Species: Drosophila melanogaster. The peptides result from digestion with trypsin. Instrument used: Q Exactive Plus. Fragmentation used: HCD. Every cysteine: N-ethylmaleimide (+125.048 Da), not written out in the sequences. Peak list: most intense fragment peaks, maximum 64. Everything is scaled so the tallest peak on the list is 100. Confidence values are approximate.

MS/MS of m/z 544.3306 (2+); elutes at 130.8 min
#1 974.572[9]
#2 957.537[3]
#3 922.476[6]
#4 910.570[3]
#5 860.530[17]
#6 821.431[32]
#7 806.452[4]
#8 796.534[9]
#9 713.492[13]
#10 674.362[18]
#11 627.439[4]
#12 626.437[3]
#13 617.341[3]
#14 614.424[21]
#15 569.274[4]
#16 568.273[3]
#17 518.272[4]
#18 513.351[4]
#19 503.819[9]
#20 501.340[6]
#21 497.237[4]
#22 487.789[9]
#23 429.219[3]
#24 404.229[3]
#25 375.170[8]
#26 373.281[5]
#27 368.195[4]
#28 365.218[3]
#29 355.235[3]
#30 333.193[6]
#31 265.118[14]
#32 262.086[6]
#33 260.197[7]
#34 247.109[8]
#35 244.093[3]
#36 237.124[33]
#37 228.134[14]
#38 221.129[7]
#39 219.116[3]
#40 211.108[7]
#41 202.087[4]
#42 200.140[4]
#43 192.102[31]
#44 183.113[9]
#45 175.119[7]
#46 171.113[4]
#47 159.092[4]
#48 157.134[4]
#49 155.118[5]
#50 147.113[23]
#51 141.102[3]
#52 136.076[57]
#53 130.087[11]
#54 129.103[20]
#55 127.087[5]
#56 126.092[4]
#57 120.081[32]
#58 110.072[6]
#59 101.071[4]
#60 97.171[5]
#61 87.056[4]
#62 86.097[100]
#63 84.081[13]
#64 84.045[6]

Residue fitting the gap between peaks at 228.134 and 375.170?
A residue mass of 147.035, that of methionine (M) with oxidation, matches the observed gap of 147.036.

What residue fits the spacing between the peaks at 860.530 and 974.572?
Gap 114.042: asparagine (N), residue mass 114.043.

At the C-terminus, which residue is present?
Lysine (K).

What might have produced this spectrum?
INM[+15.9949]VIQILK
Probability: 99%

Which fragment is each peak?
y1	147.11
y2	260.20
y3	373.28
y4	501.34
y5	614.42
y6	713.49
y7	860.53
y8	974.57
y8²⁺	487.79
b2	228.13
b3	375.17
y1-H2O	129.10
y1-NH3	130.09
y7-CH4SO	796.53
y8-CH4SO	910.57
y8-NH3	957.54
b2-NH3	211.11
a2	200.14
internal IQI	355.24
immonium Q-NH3	84.05
immonium K-NH3	84.08
immonium L/I	86.10
immonium N	87.06
immonium Q	101.07
Probable co-eluting peptide: YTFGVNAWK [z=2] - b2 265.12, y2 333.19, y3 404.23, y4 518.27, b5 568.27, y5 617.34, y6 674.36, y7 821.43, y8 922.48